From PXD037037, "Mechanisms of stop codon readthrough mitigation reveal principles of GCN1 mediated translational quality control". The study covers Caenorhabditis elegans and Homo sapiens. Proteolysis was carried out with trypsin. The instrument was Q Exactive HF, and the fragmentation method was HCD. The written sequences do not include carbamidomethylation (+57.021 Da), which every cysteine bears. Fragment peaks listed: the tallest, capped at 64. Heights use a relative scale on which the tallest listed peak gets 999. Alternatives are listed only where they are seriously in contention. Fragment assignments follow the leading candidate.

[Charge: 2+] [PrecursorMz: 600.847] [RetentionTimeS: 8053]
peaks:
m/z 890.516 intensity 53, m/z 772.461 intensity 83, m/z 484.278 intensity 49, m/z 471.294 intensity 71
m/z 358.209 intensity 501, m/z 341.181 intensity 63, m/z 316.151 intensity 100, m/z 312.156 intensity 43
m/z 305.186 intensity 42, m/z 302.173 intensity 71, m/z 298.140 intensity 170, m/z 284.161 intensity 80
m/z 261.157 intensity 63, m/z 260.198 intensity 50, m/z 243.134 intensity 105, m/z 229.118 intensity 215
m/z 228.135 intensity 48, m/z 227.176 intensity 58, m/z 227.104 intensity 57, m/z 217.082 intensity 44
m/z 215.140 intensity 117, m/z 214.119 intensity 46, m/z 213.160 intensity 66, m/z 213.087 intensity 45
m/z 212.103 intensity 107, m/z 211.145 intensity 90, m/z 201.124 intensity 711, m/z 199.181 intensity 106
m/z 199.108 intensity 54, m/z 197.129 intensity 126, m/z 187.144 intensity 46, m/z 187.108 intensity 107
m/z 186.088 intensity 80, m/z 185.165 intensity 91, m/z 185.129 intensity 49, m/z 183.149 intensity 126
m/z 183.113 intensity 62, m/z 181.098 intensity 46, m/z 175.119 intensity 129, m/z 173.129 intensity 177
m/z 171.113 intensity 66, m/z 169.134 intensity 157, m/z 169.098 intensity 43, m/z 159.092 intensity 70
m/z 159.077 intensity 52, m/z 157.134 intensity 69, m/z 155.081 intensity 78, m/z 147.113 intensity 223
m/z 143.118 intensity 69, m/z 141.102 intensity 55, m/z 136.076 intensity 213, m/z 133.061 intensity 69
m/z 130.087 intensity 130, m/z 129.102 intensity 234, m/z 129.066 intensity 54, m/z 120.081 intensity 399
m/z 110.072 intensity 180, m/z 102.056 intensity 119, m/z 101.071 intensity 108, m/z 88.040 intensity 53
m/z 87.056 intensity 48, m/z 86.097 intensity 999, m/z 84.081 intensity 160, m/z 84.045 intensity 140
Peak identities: 86.10 is imm. L/I | 201.12 is a2 | 358.21 is y3 | 129.10 is y1-H2O | 147.11 is y1 | 229.12 is b2 | 298.14 is b3-H2O | 84.08 is imm. K-NH3 | 130.09 is y1-NH3 | 183.15 is int IP-CO | 197.13 is int IT-H2O | 215.14 is int IT | 212.10 is int PN | 199.18 is int II-CO | 316.15 is b3 | 211.15 is int IP | 772.46 is y7 | 284.16 is int SIT-H2O | 471.29 is y4 | 302.17 is int SIT | 261.16 is y2 | 341.18 is y3-NH3 | 227.18 is int II | 88.04 is a1 | 87.06 is imm. N | 187.14 is int IT-CO
Best hit: DISITSIIPNK (99%)
Molecular formula: C53H93N13O18
Backbone bonds with an ion: 7 of 10
From protein: E3 ubiquitin-protein ligase RBBP6 (rbpl-1, O62235)
Protein positions: 288-298
Order not fixed by the main ion series: D1-I2, T5-I7